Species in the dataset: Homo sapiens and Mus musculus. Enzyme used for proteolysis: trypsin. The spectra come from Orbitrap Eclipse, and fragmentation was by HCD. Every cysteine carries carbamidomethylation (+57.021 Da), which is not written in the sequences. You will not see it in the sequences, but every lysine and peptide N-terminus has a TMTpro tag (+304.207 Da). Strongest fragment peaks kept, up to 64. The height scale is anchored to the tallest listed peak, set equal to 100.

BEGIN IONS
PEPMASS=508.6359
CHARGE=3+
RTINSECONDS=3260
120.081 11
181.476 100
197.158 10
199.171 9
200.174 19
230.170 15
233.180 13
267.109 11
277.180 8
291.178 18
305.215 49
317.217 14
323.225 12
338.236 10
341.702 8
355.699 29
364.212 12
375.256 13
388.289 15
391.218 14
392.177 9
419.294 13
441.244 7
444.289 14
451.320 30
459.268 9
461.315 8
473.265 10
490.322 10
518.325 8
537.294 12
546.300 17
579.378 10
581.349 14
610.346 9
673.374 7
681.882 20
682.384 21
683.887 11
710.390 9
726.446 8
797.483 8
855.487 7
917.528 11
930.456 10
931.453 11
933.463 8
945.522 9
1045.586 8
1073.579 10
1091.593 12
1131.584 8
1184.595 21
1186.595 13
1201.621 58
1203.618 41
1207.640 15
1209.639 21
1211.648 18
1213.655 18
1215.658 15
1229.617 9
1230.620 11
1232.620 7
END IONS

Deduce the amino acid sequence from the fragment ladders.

Precursor record: m/z 508.6359 | charge 3+ | neutral mass 1522.886 Da.

y ions in order from the C-terminus, measured from water plus a proton (19.018):
y1 451.320: +432.302 = K(+304.21)
y2 579.378: +128.058 = Q
y3 726.446: +147.068 = F
y4 797.483: +71.037 = A
From the last y ion to the whole peptide (MH+): 726.41 = an open gap

b ions, from the N-terminus, starting at a proton (1.007):
b1 461.315: +460.308 = R with the terminal +304.21
b? 945.522: +484.207 = an open gap
b? 1073.579: +128.057 = Q
How far from the last b ion to MH+ minus water? 432.30 = K(+304.21)

From b 461.315, y 797.483 and the neutral mass: 266.10 = tentatively E + H, order unknown

So far the sequence reads R{266.10}AFQK, with masses in place of the unread parts.

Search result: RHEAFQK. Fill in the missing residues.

- HE: calculated 266.102, observed 266.10
Its calculated mass is 1522.887 Da, and the precursor gives 1522.886.

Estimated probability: 99%
Ion assignments: immonium F (120.08), b2-NH3²⁺ (291.18), cleaved tag (305.22), b3-NH3²⁺ (355.70), b3²⁺ (364.21), b4-NH3²⁺ (391.22), y1 (451.32), b1 (461.32), b5²⁺ (473.27), b6²⁺ (537.29), y2 (579.38), b2-NH3 (581.35), b3-NH3 (710.39), y3 (726.45), y4 (797.48), a5 (917.53), b5 (945.52), a6 (1045.59), b6 (1073.58)